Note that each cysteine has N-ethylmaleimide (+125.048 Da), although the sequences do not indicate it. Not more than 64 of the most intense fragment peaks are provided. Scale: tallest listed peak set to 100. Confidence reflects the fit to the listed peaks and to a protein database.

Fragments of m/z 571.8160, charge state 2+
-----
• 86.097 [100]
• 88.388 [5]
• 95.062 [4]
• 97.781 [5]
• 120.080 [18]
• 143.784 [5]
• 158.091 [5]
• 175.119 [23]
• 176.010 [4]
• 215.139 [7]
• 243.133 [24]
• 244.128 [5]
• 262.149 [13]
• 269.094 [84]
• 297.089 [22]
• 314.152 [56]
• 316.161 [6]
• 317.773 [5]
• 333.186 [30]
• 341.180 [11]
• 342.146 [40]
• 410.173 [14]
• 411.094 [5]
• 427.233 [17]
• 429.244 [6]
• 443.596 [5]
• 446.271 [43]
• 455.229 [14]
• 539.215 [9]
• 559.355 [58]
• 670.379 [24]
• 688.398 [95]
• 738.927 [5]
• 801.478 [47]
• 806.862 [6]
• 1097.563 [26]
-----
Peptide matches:
  CLIEILASR | 99%
Molecular formula: C50H87N13O15S
Theoretical neutral mass: 1141.6165 Da
Share of listed intensity explained: 72%
Bond coverage: 7 of 8
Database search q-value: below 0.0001
Fragment matches:
| m/z | ion |
|---|---|
| 86.10 | immonium L/I |
| 688.40 | y6 |
| 559.36 | y5 |
| 314.15 | a2 |
| 801.48 | y7 |
| 446.27 | y4 |
| 342.15 | b2 |
| 333.19 | y3 |
| 670.38 | y6-H2O |
| 243.13 | internal IE |
| 175.12 | y1 |
| 427.23 | a3 |
| 455.23 | b3 |
| 262.15 | y2 |
| 215.14 | internal IE-CO |
| 429.24 | y4-NH3 |
| 316.16 | y3-NH3 |
| 158.09 | y1-NH3 |

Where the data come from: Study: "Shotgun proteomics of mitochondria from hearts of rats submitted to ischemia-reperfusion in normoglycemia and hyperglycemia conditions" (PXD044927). The material is from Rattus norvegicus. Experimental condition: material: cardiac mitochondria; treatment: ex vivo ischemia-reperfusion; medium: hyperglycemic Krebs-Henseleit buffer. Protein cleavage by trypsin. These spectra were measured on Q Exactive HF.